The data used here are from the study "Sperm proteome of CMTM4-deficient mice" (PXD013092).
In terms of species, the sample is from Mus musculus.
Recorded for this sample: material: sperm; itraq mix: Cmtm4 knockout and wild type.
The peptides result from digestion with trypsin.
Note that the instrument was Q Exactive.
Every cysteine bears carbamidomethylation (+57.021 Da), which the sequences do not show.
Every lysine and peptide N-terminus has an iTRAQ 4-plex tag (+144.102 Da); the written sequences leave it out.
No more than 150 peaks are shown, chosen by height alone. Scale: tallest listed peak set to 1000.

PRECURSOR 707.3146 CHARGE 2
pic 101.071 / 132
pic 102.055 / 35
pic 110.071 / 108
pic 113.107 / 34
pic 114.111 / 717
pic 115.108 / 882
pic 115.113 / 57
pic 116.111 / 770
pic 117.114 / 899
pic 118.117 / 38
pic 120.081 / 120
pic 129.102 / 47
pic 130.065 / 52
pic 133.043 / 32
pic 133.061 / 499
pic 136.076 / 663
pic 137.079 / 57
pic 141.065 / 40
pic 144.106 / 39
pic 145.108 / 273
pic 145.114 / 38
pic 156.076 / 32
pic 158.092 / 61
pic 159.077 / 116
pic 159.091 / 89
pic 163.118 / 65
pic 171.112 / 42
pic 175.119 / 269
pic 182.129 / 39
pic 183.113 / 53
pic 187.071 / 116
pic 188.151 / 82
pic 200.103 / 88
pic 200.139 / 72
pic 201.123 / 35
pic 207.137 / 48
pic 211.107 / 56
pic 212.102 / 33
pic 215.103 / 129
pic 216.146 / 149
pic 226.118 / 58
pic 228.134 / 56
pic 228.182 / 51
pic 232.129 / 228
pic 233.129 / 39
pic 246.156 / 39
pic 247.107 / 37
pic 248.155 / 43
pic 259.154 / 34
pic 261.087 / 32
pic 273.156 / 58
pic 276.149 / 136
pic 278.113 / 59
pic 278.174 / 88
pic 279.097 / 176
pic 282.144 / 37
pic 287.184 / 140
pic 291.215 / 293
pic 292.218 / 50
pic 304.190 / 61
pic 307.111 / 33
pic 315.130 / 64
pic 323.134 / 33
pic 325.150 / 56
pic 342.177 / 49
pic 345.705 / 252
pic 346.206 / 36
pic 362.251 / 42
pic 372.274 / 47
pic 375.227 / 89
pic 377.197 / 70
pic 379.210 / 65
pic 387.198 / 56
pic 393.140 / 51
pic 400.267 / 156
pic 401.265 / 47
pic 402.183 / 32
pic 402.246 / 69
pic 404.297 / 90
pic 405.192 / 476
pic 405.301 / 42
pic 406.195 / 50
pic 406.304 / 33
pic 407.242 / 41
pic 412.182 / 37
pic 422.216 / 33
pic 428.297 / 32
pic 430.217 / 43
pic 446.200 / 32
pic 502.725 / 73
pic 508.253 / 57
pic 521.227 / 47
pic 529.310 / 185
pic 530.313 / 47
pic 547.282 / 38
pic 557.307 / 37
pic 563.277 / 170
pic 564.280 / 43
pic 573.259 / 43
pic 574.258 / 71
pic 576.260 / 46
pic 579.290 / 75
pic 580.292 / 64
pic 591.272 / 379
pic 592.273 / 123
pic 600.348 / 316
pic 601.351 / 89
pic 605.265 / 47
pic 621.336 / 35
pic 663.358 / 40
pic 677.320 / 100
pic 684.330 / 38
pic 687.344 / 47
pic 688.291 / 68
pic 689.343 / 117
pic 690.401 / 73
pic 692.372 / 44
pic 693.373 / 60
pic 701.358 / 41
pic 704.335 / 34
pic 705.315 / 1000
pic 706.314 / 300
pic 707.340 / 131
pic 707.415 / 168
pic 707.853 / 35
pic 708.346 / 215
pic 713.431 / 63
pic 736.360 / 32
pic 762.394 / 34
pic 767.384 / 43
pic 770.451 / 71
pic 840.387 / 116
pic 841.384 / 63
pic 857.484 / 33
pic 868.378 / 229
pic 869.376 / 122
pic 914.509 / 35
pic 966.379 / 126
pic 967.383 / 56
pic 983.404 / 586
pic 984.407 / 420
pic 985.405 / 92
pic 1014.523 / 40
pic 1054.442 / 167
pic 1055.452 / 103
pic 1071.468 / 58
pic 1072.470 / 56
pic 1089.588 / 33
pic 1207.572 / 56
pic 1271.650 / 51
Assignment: MEWNYDAQVN - near certain
Modifications: only the fixed ones
Mass error: -0.4 ppm
Share of listed intensity explained: 63%
Backbone bonds with an ion: 9 of 9
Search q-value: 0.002
Specificity: one end was not made by the enzyme
Residues the ladder does not order: none
Identified fragments:
133.061  y1
232.129  y2
276.149  b1
405.192  b2
591.272  b3
705.315  b4
868.378  b5
983.404  b6
1054.442  b7
215.103  y2-NH3
342.177  y3-H2O
573.259  b3-H2O
688.291  b4-NH3
966.379  b6-NH3
248.155  a1
377.197  a2
563.277  a3
677.320  a4
840.387  a5
159.077  DA-CO internal
187.071  DA internal
200.103  AQ internal
200.139  QV-CO internal
228.134  QV internal
278.113  NY internal
279.097  YD internal
315.130  DAQ internal
393.140  NYD internal
101.071  immonium Q
102.055  immonium E
136.076  immonium Y
159.091  immonium W
145.108  whole tag
114.111  reporter
115.108  reporter
115.113  reporter
116.111  reporter
117.114  reporter
118.117  reporter iso1
137.079  immonium Y iso1
406.195  b2 iso1
564.280  a3 iso1
592.273  b3 iso1
706.314  b4 iso1
841.384  a5 iso1
869.376  b5 iso1
967.383  b6-NH3 iso1
984.407  b6 iso1
985.405  b6 iso2
1055.452  b7 iso1